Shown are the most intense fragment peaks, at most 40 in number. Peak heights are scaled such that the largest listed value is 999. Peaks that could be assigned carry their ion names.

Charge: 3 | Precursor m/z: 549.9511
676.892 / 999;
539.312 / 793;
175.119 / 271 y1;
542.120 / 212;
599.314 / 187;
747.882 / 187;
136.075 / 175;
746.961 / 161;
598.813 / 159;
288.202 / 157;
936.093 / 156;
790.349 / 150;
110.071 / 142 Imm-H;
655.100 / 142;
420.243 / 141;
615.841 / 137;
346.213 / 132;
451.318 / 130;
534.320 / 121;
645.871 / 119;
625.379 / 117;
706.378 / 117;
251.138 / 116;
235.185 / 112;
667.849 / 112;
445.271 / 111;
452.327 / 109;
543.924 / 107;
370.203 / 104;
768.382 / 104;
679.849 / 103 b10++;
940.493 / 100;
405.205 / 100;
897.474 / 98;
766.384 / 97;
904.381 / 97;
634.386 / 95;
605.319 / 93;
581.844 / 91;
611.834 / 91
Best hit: [+304.2071]-AFEAELHANADR
Confidence: very low, 30%

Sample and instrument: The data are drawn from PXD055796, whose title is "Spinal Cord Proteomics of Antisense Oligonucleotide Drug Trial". Sampled organism(s): Homo sapiens. Experimental condition: run type: fraction series; material: spinal cord tissue; extract: high-pH reversed-phase peptide fraction; fraction: 49. Peptides were generated by digestion with trypsin. The spectra come from Orbitrap Astral, and fragmentation was by HCD.